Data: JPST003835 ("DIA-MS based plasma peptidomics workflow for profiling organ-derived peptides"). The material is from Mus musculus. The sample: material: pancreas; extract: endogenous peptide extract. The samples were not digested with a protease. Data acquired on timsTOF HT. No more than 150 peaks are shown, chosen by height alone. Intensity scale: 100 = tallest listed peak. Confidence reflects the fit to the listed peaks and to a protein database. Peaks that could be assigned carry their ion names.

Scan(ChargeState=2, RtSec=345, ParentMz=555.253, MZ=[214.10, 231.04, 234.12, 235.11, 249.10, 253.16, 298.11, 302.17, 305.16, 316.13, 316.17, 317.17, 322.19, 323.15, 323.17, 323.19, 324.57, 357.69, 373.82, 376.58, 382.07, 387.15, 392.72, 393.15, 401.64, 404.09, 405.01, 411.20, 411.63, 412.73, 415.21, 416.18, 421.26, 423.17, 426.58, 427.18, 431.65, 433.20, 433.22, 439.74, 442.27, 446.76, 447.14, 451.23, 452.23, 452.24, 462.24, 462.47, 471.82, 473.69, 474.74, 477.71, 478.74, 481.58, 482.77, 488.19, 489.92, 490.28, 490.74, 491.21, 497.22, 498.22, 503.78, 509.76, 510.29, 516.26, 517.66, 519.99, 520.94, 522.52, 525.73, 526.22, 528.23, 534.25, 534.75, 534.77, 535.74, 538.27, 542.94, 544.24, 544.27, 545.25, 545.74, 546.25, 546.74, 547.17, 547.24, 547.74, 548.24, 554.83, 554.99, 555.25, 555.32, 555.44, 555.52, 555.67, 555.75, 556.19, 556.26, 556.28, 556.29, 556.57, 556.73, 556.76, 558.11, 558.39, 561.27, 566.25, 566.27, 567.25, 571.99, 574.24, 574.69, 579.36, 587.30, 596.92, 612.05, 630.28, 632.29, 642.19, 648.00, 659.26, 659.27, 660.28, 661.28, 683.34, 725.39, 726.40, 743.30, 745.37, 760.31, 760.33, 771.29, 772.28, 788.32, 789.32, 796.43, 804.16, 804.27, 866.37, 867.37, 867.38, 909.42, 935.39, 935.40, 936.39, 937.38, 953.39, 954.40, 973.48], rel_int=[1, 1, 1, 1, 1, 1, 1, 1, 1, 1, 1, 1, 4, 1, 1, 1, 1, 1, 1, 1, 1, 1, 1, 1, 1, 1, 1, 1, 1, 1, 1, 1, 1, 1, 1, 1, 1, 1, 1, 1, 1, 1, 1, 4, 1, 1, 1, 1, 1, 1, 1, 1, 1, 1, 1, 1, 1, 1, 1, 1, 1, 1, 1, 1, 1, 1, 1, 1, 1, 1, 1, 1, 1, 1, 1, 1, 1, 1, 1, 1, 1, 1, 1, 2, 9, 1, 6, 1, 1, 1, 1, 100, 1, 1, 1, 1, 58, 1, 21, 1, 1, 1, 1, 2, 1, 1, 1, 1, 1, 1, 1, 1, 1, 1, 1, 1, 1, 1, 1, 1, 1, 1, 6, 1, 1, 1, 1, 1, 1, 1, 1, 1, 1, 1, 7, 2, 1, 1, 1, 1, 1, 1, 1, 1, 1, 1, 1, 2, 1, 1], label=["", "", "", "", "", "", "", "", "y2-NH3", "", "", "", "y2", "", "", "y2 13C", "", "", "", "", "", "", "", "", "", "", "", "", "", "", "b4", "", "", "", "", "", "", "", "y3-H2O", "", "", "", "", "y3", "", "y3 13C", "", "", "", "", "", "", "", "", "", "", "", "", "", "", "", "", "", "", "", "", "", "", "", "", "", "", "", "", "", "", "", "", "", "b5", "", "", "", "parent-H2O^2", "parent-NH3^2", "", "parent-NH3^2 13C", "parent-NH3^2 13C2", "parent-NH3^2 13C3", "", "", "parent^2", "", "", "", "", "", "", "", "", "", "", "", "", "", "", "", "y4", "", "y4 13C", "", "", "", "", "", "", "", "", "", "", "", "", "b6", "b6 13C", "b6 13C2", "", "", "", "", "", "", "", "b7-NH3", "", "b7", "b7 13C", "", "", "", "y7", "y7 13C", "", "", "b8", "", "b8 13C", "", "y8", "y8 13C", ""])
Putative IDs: {"RSGNEDEFR": "almost certain"}
Modified residues: none | Molecular formula: C44H68N16O18 | Explained intensity: 55% | Cleavages seen: 7 of 8 | Neutral mass: 1108.491 Da | Order not shown by the fragments: G3-N4